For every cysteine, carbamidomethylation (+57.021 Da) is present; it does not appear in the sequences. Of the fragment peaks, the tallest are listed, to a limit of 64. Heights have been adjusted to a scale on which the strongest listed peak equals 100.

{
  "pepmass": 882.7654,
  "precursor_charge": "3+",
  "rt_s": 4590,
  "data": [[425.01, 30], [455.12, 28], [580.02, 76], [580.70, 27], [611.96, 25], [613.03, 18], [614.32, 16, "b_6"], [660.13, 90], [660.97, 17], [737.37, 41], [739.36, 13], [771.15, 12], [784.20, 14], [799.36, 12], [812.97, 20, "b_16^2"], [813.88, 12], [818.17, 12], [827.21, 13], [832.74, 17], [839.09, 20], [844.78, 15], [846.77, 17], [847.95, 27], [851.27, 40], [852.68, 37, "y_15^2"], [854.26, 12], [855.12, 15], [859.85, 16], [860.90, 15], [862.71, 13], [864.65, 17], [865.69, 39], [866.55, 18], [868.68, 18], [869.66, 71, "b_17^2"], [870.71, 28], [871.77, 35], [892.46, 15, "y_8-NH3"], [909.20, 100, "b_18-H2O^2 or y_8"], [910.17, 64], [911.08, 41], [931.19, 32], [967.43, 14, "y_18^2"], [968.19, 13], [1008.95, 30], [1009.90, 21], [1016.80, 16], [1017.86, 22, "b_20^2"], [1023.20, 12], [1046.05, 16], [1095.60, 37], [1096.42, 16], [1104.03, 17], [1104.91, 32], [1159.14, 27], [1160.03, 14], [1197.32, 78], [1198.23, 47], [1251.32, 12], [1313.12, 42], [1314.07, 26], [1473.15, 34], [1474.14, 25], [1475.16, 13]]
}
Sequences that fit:
- TSLVNVVATGGYSEDMIPTVGFNM(ox)K (0.90)
PTMs: oxidation on M24 | Molecular formula: C115H184N28O39S2 | Theoretical neutral mass: 2645.2717 Da | Share of listed intensity explained: 17% | Bond coverage: 6 of 24 | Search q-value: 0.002

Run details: Peptides were generated by digestion with trypsin. Fragmentation was carried out by CID. Fragment masses are of low resolution, good to about 0.5 m/z.